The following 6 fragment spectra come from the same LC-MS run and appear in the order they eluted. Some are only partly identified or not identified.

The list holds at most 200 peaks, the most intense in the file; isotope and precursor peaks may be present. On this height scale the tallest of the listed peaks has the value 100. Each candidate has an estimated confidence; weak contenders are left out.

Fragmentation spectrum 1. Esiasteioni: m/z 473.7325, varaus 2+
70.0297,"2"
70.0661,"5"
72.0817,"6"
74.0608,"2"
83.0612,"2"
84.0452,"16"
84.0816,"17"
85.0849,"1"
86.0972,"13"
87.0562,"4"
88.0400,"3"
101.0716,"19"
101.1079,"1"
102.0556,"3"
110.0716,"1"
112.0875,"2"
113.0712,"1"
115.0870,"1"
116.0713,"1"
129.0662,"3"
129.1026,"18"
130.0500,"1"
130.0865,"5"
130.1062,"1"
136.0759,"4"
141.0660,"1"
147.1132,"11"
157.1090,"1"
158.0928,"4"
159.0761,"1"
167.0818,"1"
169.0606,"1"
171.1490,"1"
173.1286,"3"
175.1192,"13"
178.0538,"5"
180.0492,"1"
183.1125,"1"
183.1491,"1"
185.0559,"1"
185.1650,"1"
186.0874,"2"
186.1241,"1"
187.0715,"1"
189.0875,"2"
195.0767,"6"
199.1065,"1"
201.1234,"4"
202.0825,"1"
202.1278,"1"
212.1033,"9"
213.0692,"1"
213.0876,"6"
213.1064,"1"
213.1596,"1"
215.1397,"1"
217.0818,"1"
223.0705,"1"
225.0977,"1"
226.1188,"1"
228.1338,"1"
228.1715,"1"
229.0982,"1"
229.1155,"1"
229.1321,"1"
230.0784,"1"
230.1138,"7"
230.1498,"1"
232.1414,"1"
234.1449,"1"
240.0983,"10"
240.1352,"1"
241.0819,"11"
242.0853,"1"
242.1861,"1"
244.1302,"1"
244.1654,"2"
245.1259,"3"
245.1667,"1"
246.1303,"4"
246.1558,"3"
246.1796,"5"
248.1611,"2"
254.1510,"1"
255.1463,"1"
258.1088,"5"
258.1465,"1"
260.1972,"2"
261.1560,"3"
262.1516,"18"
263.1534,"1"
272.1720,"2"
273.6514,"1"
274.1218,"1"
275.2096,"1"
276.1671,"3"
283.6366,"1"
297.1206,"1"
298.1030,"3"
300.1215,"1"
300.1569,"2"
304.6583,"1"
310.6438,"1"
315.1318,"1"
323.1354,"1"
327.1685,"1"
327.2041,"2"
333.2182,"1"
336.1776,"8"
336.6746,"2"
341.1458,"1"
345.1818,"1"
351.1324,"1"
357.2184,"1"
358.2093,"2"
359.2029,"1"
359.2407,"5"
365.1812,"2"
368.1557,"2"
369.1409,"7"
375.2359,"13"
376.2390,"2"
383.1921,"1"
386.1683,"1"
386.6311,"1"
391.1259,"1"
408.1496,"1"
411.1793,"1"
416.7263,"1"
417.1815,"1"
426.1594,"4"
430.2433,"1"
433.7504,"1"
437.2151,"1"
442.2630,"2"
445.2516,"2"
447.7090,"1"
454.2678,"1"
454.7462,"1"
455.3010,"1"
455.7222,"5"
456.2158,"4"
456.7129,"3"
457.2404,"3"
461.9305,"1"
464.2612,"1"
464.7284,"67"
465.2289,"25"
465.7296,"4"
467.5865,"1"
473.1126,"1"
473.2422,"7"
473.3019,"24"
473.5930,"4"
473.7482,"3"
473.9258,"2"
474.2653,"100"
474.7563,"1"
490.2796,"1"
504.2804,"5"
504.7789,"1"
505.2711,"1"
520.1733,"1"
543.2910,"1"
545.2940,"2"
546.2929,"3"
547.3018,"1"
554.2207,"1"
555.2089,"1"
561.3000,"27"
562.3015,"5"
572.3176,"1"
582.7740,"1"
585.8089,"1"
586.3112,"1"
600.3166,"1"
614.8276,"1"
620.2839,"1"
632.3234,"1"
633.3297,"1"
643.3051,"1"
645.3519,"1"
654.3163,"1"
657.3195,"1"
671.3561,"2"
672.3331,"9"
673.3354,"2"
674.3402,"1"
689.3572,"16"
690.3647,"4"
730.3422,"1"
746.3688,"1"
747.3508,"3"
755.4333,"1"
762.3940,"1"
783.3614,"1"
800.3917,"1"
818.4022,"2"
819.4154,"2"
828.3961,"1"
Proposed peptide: QEQGEISR
Estimated confidence: 99%
Peak labels: parent-H2O^2+ 464.7284, y5 561.3000, parent-H2O^2+ isotope 465.2289, a1 101.0716, y2 262.1516, E-H2O immonium 84.0452, y6 689.3572, L/I immonium 86.0972, y1 175.1192, y3 375.2359, b2-NH3 241.0819, b2-H2O 240.0983, y6-NH3 672.3331, y6-H2O^2+ 336.1776, a2 230.1138, b3-NH3 369.1409, y5 isotope 562.3015, b2 258.1088, y4 504.2804, parent-H2O^2+ 2nd isotope 465.7296, y6 isotope 690.3647, y1-NH3 158.0928, b4-NH3 426.1594, int. IS 201.1234, int. IS-CO 173.1286, E immonium 102.0556, y2-NH3 245.1259, y7 818.4022, int. QG 186.0874, y6-NH3 isotope 673.3354, b3-H2O 368.1557, int. GEI 300.1569, y3-NH3 358.2093, y3 isotope 376.2390, R-NH3 immonium 112.0875, int. IS-H2O 183.1125, y2 isotope 263.1534, int. GE-H2O 169.0606, b5-H2O 554.2207, y6^2+ 345.1818, y6-NH3 2nd isotope 674.3402, b5-NH3 555.2089, int. GE 187.0715, y5-H2O 543.2910, b3 386.1683, int. EQG 315.1318, int. GE-CO 159.0761, b2-NH3 isotope 242.0853, y7-H2O 800.3917, y4-NH3^2+ 244.1302, y1-H2O 157.1090, int. EQG-H2O 297.1206, int. IS isotope 202.1278

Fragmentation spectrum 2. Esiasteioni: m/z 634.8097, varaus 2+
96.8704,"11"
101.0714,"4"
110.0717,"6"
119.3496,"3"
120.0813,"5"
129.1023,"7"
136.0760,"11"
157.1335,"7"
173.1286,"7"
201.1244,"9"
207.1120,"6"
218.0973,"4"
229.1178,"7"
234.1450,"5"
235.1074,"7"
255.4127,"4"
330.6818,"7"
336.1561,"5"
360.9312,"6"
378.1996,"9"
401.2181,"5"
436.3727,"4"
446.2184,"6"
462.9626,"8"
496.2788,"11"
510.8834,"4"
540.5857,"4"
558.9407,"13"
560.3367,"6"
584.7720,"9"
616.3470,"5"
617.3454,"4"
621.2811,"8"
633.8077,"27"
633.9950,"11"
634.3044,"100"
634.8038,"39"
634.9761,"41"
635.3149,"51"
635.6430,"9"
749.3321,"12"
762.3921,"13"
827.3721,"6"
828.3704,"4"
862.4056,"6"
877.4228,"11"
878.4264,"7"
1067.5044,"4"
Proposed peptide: YATALQTC[+57.0215]AGGR
Estimated confidence: 90%
Peak labels: parent^2+ 634.8038, y7 749.3321, Y immonium 136.0760, y6 621.2811, b2 235.1074, a2 207.1120, y8 862.4056, b3 336.1561, Q immonium 101.0714

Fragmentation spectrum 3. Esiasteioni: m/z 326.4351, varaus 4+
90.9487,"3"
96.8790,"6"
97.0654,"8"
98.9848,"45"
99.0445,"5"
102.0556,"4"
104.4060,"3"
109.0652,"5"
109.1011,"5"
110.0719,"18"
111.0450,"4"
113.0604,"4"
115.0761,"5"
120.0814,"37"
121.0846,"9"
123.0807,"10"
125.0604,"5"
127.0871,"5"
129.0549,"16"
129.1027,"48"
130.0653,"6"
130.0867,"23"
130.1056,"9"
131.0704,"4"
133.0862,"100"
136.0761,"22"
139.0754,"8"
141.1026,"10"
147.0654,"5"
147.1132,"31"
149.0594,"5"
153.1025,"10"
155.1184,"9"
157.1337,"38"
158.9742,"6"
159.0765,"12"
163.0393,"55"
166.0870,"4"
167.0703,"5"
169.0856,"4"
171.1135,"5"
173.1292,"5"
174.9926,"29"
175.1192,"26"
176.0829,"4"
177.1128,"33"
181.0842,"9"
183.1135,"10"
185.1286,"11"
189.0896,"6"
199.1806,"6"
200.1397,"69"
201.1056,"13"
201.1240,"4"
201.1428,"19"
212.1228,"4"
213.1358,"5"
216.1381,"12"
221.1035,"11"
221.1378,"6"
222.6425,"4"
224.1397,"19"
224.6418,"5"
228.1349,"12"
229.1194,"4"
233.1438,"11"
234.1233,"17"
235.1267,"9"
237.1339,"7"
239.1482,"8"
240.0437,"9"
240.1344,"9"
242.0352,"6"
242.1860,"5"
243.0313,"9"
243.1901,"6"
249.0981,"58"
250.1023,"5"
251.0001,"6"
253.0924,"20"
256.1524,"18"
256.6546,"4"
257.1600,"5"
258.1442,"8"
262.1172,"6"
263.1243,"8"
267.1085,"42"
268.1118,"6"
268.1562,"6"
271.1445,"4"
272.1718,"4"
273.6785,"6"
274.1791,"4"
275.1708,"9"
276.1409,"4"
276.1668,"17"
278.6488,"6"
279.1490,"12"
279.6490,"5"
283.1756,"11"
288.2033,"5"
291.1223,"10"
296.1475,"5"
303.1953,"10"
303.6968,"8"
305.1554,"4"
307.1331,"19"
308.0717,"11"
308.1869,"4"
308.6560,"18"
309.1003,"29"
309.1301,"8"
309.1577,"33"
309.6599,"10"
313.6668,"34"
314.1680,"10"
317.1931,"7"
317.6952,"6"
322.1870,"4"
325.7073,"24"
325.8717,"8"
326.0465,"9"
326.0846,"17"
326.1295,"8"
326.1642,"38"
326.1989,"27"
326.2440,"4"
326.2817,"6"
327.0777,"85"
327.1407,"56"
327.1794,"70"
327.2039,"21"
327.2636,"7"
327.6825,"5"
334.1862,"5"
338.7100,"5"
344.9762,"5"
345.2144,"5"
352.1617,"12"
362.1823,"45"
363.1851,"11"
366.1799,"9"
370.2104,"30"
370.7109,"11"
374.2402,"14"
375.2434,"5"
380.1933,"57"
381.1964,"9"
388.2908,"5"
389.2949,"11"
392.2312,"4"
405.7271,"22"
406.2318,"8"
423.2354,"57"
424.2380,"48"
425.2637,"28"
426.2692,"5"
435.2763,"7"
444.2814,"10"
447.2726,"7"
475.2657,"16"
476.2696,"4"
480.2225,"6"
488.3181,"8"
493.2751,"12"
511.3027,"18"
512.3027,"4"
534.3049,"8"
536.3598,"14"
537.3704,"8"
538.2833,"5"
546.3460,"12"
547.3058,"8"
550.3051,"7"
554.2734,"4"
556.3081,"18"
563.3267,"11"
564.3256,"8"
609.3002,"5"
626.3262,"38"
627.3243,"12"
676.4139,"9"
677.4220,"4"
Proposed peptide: EHLLAIDHVQK
Estimated confidence: 99%
Peak labels: b2-H2O 249.0981, b3 380.1933, y1-H2O 129.1027, b3-H2O 362.1823, b2 267.1085, y5 626.3262, y5^2+ 313.6668, y1 147.1132, y6^2+ 370.2104, y1-NH3 130.0867, y7^2+ 405.7271, y4^2+ 256.1524, y4 511.3027, H immonium 110.0719, b4-H2O 475.2657, y3 374.2402, int. DHV 352.1617, b4 493.2751, y5 isotope 627.3243, y6^2+ isotope 370.7109, b3-H2O isotope 363.1851, y5^2+ isotope 314.1680, int. IDH 366.1799, y1-H2O isotope 130.1056, y2 275.1708, b3 isotope 381.1964, y7^2+ isotope 406.2318, y2-NH3 258.1442, b2 isotope 268.1118, int. DHVQ 480.2225, b2-H2O isotope 250.1023, y2-H2O 257.1600, y3 isotope 375.2434, y5-NH3 609.3002, b4-H2O isotope 476.2696, y4^2+ isotope 256.6546, y4 isotope 512.3027, a1 102.0556, y5-NH3^2+ 305.1554

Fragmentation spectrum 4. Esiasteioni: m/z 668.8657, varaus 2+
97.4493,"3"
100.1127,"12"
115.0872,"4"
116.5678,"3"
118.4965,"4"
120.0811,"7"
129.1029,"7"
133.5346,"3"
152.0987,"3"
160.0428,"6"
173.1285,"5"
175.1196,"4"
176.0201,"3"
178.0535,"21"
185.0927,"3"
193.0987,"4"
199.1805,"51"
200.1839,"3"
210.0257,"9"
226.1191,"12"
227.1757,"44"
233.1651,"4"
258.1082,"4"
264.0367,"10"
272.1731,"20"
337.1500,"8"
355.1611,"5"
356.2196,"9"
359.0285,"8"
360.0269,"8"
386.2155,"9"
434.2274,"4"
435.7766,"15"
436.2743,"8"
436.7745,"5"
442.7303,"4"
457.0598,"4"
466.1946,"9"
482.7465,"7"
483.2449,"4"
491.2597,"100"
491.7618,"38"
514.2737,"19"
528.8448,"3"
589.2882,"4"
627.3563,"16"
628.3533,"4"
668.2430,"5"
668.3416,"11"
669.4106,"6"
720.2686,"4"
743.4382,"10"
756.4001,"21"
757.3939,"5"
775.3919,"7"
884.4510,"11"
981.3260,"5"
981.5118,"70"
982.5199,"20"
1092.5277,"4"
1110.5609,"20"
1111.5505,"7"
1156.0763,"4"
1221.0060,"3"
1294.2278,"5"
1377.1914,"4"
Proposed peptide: LIEPQEIQNPR
Estimated confidence: 99%
Peak labels: y8^2+ 491.2597, y8 981.5118, a2 199.1805, b2 227.1757, y8^2+ isotope 491.7618, y6 756.4001, y8 isotope 982.5199, y2 272.1731, y9 1110.5609, y4 514.2737, y5 627.3563, int. PQ 226.1191, y7 884.4510, b3 356.2196, y3 386.2155, int. EPQ-H2O 337.1500, y8-NH3^2+ 482.7465, int. EPQ 355.1611, y9-H2O 1092.5277, y7^2+ 442.7303, y8-NH3^2+ isotope 483.2449, int. QE 258.1082, y1 175.1196, y7-NH3^2+ 434.2274, a2 isotope 200.1839

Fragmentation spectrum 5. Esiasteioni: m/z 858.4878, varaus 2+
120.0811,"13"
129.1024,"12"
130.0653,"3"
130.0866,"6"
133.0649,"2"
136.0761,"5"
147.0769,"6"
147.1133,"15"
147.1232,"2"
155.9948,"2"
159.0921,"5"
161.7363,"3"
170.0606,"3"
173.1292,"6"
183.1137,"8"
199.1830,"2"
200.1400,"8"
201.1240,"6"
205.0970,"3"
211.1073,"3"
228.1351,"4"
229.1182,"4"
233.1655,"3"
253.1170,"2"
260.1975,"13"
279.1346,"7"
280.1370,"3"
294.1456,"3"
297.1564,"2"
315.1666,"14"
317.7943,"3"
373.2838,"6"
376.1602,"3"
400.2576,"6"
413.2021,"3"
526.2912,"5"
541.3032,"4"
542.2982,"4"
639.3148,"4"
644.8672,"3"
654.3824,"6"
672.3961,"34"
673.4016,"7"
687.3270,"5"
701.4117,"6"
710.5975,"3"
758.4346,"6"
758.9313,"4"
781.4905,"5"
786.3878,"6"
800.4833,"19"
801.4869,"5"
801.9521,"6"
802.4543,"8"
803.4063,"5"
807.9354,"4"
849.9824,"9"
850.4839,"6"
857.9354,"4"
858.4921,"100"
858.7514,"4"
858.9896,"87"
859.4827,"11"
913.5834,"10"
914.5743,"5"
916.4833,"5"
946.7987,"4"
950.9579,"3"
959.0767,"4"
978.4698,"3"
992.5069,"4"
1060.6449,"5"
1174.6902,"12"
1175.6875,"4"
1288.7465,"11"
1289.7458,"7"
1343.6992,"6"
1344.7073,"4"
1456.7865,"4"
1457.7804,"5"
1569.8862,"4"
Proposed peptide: ISNLNNFIKPSDIIK
Estimated confidence: 99%
Peak labels: parent^2+ 858.4921, parent^2+ isotope 858.9896, y6 672.3961, y7 800.4833, y1 147.1133, b3 315.1666, y2 260.1975, F immonium 120.0811, y1-H2O 129.1024, y10 1174.6902, y11 1288.7465, y8 913.5834, parent-NH3^2+ 849.9824, b2-H2O 183.1137, int. NL-CO 200.1400, y14^2+ isotope 802.4543, y11 isotope 1289.7458, y6 isotope 673.4016, a2 173.1292, b7-NH3 786.3878, b12 1343.6992, parent-NH3^2+ isotope 850.4839, y14^2+ 801.9521, b2 201.1240, y13^2+ 758.4346, y6-H2O 654.3824, y1-NH3 130.0866, y12^2+ 701.4117, y3 373.2838, int. PSDII 526.2912, b7 803.4063, y7 isotope 801.4869, y9 1060.6449, b13 isotope 1457.7804, b8 916.4833, int. NL 228.1351, y10 isotope 1175.6875, int. DI 229.1182, b13 1456.7865, b5 542.2982, b12 isotope 1344.7073, b6-NH3 639.3148, b14 1569.8862, y13^2+ isotope 758.9313, int. PSDI 413.2021, y11^2+ 644.8672, int. NNF 376.1602, b3-H2O 297.1564

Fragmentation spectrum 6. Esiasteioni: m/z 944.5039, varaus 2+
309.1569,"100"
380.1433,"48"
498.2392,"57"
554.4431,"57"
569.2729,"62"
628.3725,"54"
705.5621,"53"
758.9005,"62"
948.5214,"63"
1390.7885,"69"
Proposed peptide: [-17.0265]-QAAMIALSM[+15.9949]ILIQQTEK
Estimated confidence: 60%
Peak labels: y12 1390.7885, b6 569.2729, b5 498.2392

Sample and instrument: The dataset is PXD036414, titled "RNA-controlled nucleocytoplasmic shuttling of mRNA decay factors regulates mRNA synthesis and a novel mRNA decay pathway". Species of origin: Saccharomyces cerevisiae. Conditions of this sample: treatment: anti-FLAG pull-down (bait Xrn1-FLAG); extract: SDS-PAGE in-gel tryptic digest. Protease: trypsin. Tandem mass spectra were obtained on Q Exactive by means of HCD fragmentation.